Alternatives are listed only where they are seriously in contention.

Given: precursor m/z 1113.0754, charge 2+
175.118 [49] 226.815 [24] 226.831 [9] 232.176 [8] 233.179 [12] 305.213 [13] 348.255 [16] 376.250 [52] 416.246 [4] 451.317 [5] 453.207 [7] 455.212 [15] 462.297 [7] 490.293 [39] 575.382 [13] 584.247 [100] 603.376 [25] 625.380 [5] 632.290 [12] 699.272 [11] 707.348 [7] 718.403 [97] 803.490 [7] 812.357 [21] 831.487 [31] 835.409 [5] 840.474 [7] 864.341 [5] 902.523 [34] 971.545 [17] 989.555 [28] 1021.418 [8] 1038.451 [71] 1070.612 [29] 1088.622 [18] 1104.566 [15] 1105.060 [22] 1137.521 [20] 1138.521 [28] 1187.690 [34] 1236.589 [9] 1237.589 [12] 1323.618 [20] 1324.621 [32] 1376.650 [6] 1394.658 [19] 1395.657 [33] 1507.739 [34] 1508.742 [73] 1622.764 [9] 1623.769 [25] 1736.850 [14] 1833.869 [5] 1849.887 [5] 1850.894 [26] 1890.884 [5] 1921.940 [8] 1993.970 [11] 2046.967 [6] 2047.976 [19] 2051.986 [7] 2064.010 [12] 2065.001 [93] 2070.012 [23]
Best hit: [TMTpro]-ANLDLASVVPELDMYDR [very high]
Modified residues: a TMTpro tag on the N-terminus; Elemental formula: C91[13C]7H158N22[15N]2O32S; Error: -0.3 ppm; Intensity explained: 68%; Cleavages seen: 14 of 16; Observed mass: 2224.136 Da; Order not shown by the fragments: P10-E11, Y15-D16
Identified fragments:
175.118 [49](y(1)) 226.815 [24](?) 226.831 [9](?) 232.176 [8](?) 233.179 [12](?) 305.213 [13](cleaved tag) 348.255 [16](a(1)) 376.250 [52](b(1)) 416.246 [4](?) 451.317 [5](?) 453.207 [7](y(3)) 455.212 [15](internal-PELD) 462.297 [7](a(2)) 490.293 [39](b(2)) 575.382 [13](a(3)) 584.247 [100](y(4)) 603.376 [25](b(3)) 625.380 [5](?) 632.290 [12](?) 699.272 [11](y(5)) 707.348 [7](?) 718.403 [97](b(4)) 803.490 [7](a(5)) 812.357 [21](y(6)) 831.487 [31](b(5)) 835.409 [5](?) 840.474 [7](?) 864.341 [5](?) 902.523 [34](b(6)) 971.545 [17](b(7)-H2O) 989.555 [28](b(7)) 1021.418 [8](y(8)-NH3) 1038.451 [71](y(8)) 1070.612 [29](b(8)-H2O) 1088.622 [18](b(8)) 1104.566 [15](p-NH3^2+) 1105.060 [22](p-NH3^2+ iso1) 1137.521 [20](y(9)) 1138.521 [28](y(9) iso1) 1187.690 [34](b(9)) 1236.589 [9](y(10)) 1237.589 [12](y(10) iso1) 1323.618 [20](y(11)) 1324.621 [32](y(11) iso1) 1376.650 [6](y(12)-H2O) 1394.658 [19](y(12)) 1395.657 [33](?) 1507.739 [34](y(13)) 1508.742 [73](?) 1622.764 [9](y(14)) 1623.769 [25](?) 1736.850 [14](?) 1833.869 [5](?) 1849.887 [5](y(16)) 1850.894 [26](?) 1890.884 [5](?) 1921.940 [8](?) 1993.970 [11](?) 2046.967 [6](?) 2047.976 [19](?) 2051.986 [7](?) 2064.010 [12](?) 2065.001 [93](?) 2070.012 [23](?)
Likely also present: [TMTpro]-DSAEQGQNEITM[Oxidation]LISSMNDISQSSK[TMTpro], 3+, precursor 1113.22. Ions: 451.32 = y(1), 625.38 = y(3), 707.35 = b(4), 835.41 = b(5), 840.47 = y(5), 1850.89 = b(14)

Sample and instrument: Protease for the digest: trypsin. MS used: Orbitrap Fusion Lumos.